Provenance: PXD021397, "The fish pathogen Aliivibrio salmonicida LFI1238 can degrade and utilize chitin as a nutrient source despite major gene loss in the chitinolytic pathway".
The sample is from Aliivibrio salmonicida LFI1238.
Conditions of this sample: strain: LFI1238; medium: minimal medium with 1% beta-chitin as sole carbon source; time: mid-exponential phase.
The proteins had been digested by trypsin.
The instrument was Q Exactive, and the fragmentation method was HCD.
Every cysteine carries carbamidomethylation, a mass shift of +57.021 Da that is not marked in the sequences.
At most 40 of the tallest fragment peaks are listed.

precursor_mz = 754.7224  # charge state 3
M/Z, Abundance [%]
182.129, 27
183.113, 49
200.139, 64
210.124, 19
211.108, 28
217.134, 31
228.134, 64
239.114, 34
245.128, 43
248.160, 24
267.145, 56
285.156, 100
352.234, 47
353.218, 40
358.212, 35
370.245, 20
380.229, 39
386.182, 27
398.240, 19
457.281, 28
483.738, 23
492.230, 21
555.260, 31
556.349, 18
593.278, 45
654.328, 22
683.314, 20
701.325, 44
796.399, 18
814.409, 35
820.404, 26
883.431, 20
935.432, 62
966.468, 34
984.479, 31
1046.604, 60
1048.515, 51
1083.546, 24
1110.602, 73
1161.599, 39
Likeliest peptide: THFVDTLSTVILDNITDETK (near certain, 99%)
Modifications: none; Formula: C99H160N24O36; Monoisotopic mass: 2261.1427 Da; Precursor error: +1.2 ppm; Matched intensity: 35%; From protein: PEP-utilising enzyme (VSAL_I1726, B6EN01); Location: 73-92; Organism: Aliivibrio salmonicida; Observed mass: 2261.145 Da; Order taken from the database: T1-H2, V4-T6, S8-V10, N14-I15, D17-E18, T19-K20
Peak annotations: b2 239.11, y2 248.16, b3 386.18, y4 492.23, y5 593.28, b6-H2O 683.31, b6 701.33, b7-H2O 796.40, b7 814.41, y7 820.40, b8-H2O 883.43, y8 935.43, b9-H2O 984.48, y9 1048.52, b10-H2O 1083.55, y10 1161.60
Looks chimeric with: QVGIPFIVVFM(ox)NK, charge 2, m/z 754.42; its peaks: b2 228.13, b3 285.16, b4 398.24, y4 555.26, y5 654.33, y9 1110.60